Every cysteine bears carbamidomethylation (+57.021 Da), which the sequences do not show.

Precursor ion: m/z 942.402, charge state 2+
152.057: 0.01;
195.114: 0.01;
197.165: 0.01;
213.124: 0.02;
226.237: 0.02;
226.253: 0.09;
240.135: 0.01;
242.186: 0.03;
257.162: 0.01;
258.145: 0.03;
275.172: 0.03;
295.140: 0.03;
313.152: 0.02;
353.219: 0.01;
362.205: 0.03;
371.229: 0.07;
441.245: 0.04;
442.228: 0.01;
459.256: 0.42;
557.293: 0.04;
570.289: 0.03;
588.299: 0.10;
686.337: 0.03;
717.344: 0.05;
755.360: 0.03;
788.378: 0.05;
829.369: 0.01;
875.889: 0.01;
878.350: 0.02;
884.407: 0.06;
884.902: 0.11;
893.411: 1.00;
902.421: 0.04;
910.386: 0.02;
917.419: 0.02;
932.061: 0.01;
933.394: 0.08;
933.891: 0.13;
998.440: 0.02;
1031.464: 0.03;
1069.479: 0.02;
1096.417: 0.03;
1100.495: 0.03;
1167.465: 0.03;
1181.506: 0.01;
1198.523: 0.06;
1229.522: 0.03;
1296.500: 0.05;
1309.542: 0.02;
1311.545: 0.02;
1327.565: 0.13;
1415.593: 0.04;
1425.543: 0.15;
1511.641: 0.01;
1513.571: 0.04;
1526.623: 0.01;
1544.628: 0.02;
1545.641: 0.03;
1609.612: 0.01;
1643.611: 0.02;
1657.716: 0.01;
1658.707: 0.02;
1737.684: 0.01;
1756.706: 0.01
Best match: KLEGEES(+79.97)NEAEEPSQK
Probability: 99%
Modifications: phosphorylation on S7
Chemical formula: C73H119N20O36P
Calculated monoisotopic mass: 1882.7833 Da
Explained intensity: 86%
Organism: Arabidopsis thaliana
Neutral mass: 1882.789 Da
Stretches of unproven order: G4-E5
Interpreted peaks:
275.172	y2
362.205	y3
459.256	y4
588.299	y5
717.344	y6
788.378	y7
917.419	y8
1031.464	y9
1513.571	y13
878.350	y15²⁺
242.186	b2
371.229	b3
557.293	b5
686.337	b6
1096.417	b9
1167.465	b10
1296.500	b11
1425.543	b12
1609.612	b14
1737.684	b15
257.162	y2-H2O
258.145	y2-NH3
441.245	y4-H2O
442.228	y4-NH3
570.289	y5-H2O
1100.495	y10-H3PO4
1229.522	y11-H3PO4
1415.593	y13-H3PO4
1544.628	y14-H3PO4
1657.716	y15-H3PO4
829.369	y15-H3PO4²⁺
353.219	b3-H2O
755.360	b7-H3PO4
998.440	b9-H3PO4
1069.479	b10-H3PO4
1198.523	b11-H3PO4
1327.565	b12-H3PO4
1511.641	b14-H3PO4
893.411	parent-H3PO4²⁺
933.394	parent-H2O²⁺
933.891	parent-NH3²⁺
295.140	PSQ-H2O internal
313.152	PSQ internal
1545.641	y14-H3PO4 isotope
1658.707	y15-H3PO4 isotope

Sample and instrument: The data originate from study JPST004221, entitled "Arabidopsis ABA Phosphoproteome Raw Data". Sample species: Arabidopsis thaliana. The sample: strain: Col-0; genotype: wild type; material: shoot; treatment: abscisic acid (ABA); dose: 50 µM; time: 90 min; extract: phosphopeptide enrichment (HAMMOC). The protein sample was treated with trypsin for digestion. The instrument in this experiment was Q Exactive; ions were fragmented by HCD.